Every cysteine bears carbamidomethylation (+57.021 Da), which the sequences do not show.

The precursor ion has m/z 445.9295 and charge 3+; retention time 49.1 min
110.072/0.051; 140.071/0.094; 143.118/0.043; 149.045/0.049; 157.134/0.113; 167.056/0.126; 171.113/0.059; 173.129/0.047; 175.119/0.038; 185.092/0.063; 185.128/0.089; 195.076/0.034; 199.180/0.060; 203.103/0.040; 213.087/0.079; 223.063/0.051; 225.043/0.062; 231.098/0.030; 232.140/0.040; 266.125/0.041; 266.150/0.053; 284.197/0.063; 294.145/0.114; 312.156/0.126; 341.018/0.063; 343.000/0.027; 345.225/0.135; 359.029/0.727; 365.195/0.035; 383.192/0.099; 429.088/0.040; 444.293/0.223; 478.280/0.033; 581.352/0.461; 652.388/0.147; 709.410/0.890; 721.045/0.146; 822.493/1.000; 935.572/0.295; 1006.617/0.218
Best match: ETVALLGAHVLGR (confidence 99%)
Modifications: none
Calculated monoisotopic mass: 1334.7670 Da
Mass error: -0.3 ppm
Cleavages seen: 11 of 12
Protein match: Cytochrome c peroxidase, mitochondrial (CCP1, Q5AEN1)
Taxon: Candida albicans
Precursor neutral mass: 1334.767 Da
Stretches of unproven order: E1-T2
Fragment ions: 110.072 [immonium H]; 143.118 [internal-VA-CO]; 157.134 [internal-AL-CO]; 171.113 [internal-VA]; 175.119 [y1]; 185.128 [internal-AL]; 203.103 [a2]; 213.087 [b2-H2O]; 231.098 [b2]; 232.140 [y2]; 266.125 [internal-GAH]; 284.197 [internal-VAL]; 312.156 [b3-H2O]; 345.225 [y3]; 365.195 [internal-GAHV]; 383.192 [b4-H2O]; 444.293 [y4]; 581.352 [y5]; 652.388 [y6]; 709.410 [y7]; 822.493 [y8]; 935.572 [y9]; 1006.617 [y10]

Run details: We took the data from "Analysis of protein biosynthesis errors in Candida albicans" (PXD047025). Sample origin: Candida albicans. The study develops mass spectrometry and bioinformatics pipelines to detect low-level amino acid misincorporation across the Candida albicans proteome. It compares a wild-type strain with an engineered strain that misincorporates leucine at high levels at CUG codons. Each lysate was split into 8 gel fractions, and the fractions were reinjected using exclusion lists. Sample conditions: strain: T0; genotype: wild type; material: cells; medium: YPD; time: exponential phase (OD 1.0-1.5). Enzymatic digestion was performed using trypsin. Instrument used: Q Exactive.